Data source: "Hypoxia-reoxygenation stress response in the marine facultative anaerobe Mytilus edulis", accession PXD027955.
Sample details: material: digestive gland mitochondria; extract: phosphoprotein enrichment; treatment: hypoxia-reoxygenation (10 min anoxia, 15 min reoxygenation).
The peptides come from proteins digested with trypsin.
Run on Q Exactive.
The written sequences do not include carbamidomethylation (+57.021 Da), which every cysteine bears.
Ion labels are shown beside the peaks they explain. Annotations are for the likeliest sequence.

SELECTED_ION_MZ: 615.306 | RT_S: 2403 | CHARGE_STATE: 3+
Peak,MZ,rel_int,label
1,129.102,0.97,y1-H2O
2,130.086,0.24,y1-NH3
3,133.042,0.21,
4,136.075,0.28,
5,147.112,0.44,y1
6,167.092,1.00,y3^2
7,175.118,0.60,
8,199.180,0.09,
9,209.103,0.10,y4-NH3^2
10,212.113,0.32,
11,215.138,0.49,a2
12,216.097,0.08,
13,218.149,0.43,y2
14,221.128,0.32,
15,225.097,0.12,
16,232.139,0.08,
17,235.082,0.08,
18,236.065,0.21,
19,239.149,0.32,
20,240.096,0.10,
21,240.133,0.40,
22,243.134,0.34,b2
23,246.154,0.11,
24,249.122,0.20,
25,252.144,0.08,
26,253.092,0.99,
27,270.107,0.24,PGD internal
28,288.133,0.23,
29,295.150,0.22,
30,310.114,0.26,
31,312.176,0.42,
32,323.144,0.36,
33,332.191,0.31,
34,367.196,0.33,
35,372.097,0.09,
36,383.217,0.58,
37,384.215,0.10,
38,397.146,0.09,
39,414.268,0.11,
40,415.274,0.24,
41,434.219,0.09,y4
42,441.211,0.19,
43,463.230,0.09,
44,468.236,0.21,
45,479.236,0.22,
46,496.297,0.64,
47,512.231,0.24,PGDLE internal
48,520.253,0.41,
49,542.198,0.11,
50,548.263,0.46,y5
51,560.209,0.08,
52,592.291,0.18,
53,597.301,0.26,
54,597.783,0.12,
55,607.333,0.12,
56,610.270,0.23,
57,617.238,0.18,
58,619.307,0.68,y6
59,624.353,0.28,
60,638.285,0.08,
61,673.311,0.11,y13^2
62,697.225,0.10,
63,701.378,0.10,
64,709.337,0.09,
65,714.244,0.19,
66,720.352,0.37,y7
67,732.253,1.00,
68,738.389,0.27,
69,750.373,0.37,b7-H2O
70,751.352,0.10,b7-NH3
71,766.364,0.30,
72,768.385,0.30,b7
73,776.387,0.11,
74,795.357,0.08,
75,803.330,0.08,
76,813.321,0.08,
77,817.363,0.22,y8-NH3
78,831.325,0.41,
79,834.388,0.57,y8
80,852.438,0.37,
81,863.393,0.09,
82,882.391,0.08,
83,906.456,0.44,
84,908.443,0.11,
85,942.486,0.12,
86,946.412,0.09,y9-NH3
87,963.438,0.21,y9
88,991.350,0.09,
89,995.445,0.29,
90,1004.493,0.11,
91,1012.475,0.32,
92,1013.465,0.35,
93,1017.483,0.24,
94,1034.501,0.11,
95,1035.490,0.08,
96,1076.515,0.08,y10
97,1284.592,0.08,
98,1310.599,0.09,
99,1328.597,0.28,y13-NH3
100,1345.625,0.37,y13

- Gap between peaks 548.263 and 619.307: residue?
  gap=71.044; residue=alanine (A); residue mass=71.037

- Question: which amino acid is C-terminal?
  Lysine, written K.

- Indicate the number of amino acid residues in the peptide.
  17 amino acid residues.

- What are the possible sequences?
  #1 IEQKPGDLENTANTDAK	99%

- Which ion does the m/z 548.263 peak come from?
  The signal at m/z 548.263 is annotated y5: the last 5 residues (NTDAK), charge 1+.